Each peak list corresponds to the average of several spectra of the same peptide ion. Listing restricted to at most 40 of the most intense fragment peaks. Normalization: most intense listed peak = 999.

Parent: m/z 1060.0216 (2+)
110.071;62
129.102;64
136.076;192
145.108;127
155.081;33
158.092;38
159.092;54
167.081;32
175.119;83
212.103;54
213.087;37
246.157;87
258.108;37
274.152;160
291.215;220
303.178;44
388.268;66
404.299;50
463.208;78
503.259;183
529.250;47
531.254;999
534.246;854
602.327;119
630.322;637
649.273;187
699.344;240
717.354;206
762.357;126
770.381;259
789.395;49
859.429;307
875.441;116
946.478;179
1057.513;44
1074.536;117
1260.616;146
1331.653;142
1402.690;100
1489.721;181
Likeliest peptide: [iTRAQ4plex]-EQEVSAAWQALLDAC[Carbamidomethyl]AGR (prob. 99%)
PTMs: an iTRAQ 4-plex tag on the N-terminus and carbamidomethylation on C15 | Calculated mass: 2118.0286 Da | Share of listed intensity explained: 87% | Bond coverage: 15 of 17 | Residues whose order the peaks leave open: Q2-E3, A16-G17
Assigned peaks:
110.071;62 [?]
129.102;64 [?]
136.076;192 [?]
145.108;127 [tag ion]
155.081;33 [?]
158.092;38 [y(1)-17]
159.092;54 [imm. W]
167.081;32 [?]
175.119;83 [y(1)]
212.103;54 [?]
213.087;37 [?]
246.157;87 [a(1)]
258.108;37 [internal QE]
274.152;160 [b(1)]
291.215;220 [?]
303.178;44 [y(3)]
388.268;66 [?]
404.299;50 [?]
463.208;78 [y(4)]
503.259;183 [a(3)]
529.250;47 [?]
531.254;999 [b(3)]
534.246;854 [y(5)]
602.327;119 [a(4)]
630.322;637 [b(4)]
649.273;187 [y(6)]
699.344;240 [b(5)-18]
717.354;206 [b(5)]
762.357;126 [y(7)]
770.381;259 [b(6)-18]
789.395;49 [?]
859.429;307 [b(7)]
875.441;116 [y(8)]
946.478;179 [y(9)]
1057.513;44 [y(10)-17]
1074.536;117 [y(10)]
1260.616;146 [y(11)]
1331.653;142 [y(12)]
1402.690;100 [y(13)]
1489.721;181 [y(14)]

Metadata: The sample was prepared from Plasmodium falciparum. Fragmentation | HCD.